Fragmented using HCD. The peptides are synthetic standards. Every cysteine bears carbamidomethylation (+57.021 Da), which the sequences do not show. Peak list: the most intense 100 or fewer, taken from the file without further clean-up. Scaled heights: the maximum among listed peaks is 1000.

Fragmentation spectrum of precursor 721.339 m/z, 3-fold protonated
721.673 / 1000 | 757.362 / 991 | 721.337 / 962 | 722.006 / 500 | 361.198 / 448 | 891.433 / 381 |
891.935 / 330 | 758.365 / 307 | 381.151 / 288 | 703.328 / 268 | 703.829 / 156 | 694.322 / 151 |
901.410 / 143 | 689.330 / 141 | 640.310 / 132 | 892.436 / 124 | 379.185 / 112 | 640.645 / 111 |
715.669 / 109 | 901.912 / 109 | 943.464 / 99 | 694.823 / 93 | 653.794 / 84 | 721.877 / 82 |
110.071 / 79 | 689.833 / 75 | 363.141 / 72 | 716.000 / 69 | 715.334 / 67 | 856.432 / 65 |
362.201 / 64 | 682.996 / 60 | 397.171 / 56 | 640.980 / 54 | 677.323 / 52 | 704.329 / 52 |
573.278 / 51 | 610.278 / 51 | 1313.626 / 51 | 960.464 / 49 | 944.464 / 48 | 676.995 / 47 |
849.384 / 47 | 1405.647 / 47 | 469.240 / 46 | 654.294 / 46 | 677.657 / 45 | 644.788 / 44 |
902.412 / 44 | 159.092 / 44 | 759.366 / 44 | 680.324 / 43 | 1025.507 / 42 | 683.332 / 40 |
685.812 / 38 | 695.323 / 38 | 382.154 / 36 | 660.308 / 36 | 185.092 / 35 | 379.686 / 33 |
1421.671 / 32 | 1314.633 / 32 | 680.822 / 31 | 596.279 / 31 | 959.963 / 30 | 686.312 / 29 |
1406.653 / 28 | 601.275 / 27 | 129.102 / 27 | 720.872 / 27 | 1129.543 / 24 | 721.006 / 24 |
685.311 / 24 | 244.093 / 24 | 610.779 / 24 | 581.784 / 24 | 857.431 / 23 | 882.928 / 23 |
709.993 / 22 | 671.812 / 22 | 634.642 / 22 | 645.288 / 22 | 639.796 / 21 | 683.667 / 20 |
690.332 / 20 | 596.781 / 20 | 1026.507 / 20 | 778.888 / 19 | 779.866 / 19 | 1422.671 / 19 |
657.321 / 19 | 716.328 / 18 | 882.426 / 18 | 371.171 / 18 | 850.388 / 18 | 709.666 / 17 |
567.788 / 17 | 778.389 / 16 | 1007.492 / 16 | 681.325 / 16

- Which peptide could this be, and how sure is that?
  DQHPENKPSWSVPSPDWR
Confidence: 99%

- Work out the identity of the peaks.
  110.071 = imm H; 159.092 = imm W; 185.092 = internal PS; 244.093 = b2; 361.198 = y2; 362.201 = y2+i; 363.141 = b3-H2O; 371.171 = internal PSW; 379.185 = y6^2; 379.686 = y6^2+i; 381.151 = b3; 382.154 = b3+i; 397.171 = internal PSPD; 469.240 = internal PENK; 573.278 = y4; 601.275 = b10-H2O^2; 610.278 = b10^2; 610.779 = b10^2+i; 640.310 = y16^3; 640.645 = y16^3+i; 640.980 = y16^3+2i; 644.788 = b11-H2O^2; 645.288 = b11-H2O^2+i; 653.794 = b11^2; 654.294 = b11^2+i; 657.321 = y11^2; 660.308 = y5; 682.996 = y17^3; 683.332 = y17^3+i; 683.667 = y17^3+2i; 694.322 = b12-H2O^2; 694.823 = b12-H2O^2+i; 695.323 = b12-H2O^2+2i; 703.328 = b12^2; 703.829 = b12^2+i; 704.329 = b12^2+2i; 715.334 = precursor-H2O^3; 715.669 = precursor-NH3^3; 716.000 = precursor-NH3^3+i; 716.328 = precursor-NH3^3+2i; 721.337 = precursor^3; 721.673 = precursor^3+i; 722.006 = precursor^3+2i; 757.362 = y6; 758.365 = y6+i; 759.366 = y6+2i; 778.389 = y13^2; 778.888 = y13^2+i; 849.384 = b7; 850.388 = b7+i; 856.432 = y7; 857.431 = y7+i; 882.426 = y15-H2O^2; 882.928 = y15-NH3^2; 891.433 = y15^2; 891.935 = y15^2+i; 892.436 = y15^2+2i; 901.410 = b16^2; 901.912 = b16^2+i; 902.412 = b16^2+2i; 943.464 = y8; 944.464 = y8+i; 959.963 = y16^2; 960.464 = y16^2+i; 1129.543 = y9; 1313.626 = y11; 1314.633 = y11+i; 1405.647 = b12; 1406.653 = b12+i